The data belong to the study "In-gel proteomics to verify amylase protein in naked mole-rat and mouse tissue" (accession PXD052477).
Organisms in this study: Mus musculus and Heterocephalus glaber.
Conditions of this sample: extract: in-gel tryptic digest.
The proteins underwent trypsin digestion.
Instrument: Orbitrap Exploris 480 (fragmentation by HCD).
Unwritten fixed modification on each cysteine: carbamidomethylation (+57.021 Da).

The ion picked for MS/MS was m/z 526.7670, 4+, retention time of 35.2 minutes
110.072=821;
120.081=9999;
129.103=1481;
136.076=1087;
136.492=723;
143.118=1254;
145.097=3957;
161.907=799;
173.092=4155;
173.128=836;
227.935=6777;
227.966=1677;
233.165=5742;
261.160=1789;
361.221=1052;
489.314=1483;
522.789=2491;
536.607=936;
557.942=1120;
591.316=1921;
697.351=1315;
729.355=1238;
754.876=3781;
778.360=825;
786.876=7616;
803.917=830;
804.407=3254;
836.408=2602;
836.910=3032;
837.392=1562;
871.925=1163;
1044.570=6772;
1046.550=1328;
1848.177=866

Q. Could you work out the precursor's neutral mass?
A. Evaluating 4 × (m/z − 1.00728) gives 2103.039 Da.

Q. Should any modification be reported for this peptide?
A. Yes, as follows: deamidation on N6 and oxidation on M7.

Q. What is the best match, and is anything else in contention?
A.
* FLTAVN[Deamidated]M[Oxidation]EHPESLEKVSR, probability 98%

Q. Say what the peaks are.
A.
H immonium: 110.07
F immonium: 120.08
internal-TA-CO: 145.10
internal-TA: 173.09
a2+: 233.17
b2+: 261.16
y3+: 361.22
y4+: 489.31
y9++: 522.79
y14+++: 557.94
y10++: 591.32
y12++: 729.36
y13-CH4SO++: 754.88
y13-NH3++: 778.36
y13++: 786.88
y14-CH4SO++: 804.41
y14++: 836.41
y14++ isotope: 836.91
y15++: 871.93
y9+: 1044.57

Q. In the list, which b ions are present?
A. b2.

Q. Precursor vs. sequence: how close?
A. The m/z should be 526.7649 in theory, so the error is +3.9 ppm.